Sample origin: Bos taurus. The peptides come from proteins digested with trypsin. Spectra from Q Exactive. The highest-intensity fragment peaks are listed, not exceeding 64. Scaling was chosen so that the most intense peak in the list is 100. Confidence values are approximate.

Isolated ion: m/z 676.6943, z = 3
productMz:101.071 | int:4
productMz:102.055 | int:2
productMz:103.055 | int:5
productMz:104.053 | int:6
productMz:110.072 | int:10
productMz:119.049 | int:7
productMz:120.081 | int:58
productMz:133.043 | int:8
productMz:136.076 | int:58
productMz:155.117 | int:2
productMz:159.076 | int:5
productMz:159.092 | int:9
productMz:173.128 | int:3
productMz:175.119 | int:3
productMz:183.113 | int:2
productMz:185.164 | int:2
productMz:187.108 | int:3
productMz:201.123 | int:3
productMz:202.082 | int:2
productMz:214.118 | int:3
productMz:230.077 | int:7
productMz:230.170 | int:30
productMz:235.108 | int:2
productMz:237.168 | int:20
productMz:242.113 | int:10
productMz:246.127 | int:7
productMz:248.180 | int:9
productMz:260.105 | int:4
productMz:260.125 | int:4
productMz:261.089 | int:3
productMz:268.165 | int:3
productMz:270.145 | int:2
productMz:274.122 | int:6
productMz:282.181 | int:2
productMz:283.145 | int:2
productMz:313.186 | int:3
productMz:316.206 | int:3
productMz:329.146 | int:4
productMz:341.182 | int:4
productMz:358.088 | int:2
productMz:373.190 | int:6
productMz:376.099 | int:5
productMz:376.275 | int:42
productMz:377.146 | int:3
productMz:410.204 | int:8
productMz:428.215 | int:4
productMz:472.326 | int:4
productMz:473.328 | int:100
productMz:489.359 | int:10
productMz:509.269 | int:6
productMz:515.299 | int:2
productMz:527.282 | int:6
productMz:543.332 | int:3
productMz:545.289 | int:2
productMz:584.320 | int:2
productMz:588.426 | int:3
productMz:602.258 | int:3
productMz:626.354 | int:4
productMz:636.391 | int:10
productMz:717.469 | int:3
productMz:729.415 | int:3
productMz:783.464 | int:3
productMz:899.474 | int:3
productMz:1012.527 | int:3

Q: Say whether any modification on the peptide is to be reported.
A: Yes, the following: carbamidomethylation on C8 and a TMT 6/10/11-plex tag on K16.

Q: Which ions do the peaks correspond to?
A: 376.275 is y1 +K[TMT6plex]; 473.328 is y2 +P; 237.168 is y2^2; 636.391 is y3 +Y; 783.464 is y4 +F; 1012.527 is y6 +ND; 159.076 is b2 +TG; 260.125 is b3 +T; 545.289 is b6 +VSV; 242.113 is b3-H2O; 341.182 is b4-H2O; 428.215 is b5-H2O; 527.282 is b6-H2O; 626.354 is b7-H2O; 173.128 is int TV-CO; 183.113 is int TV-H2O; 187.108 is int VS; 201.123 is int TV; 202.082 is int ND-CO; 214.118 is int VN; 230.077 is int ND; 246.127 is int C[Carbamidomethyl]L-CO; 260.105 is int VC[Carbamidomethyl]; 274.122 is int C[Carbamidomethyl]L; 329.146 is int VND; 373.190 is int VC[Carbamidomethyl]L; 377.146 is int NDF; 120.081 is imm. F; 133.043 is imm. C(cam); 136.076 is imm. Y; 230.170 is tag ion

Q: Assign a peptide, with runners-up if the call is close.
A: TGTVSVVC[Carbamidomethyl]LVNDFYPK[TMT6plex]
Estimated confidence: very high, 99%

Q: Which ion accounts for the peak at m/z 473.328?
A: That's y2 at m/z 473.328, in other words the last 2 residues (PK), charge 1+.

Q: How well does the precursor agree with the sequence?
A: Referenced to the computed m/z of 676.6940, the error is +0.5 ppm.

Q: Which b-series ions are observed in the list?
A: b2, b3 and b6.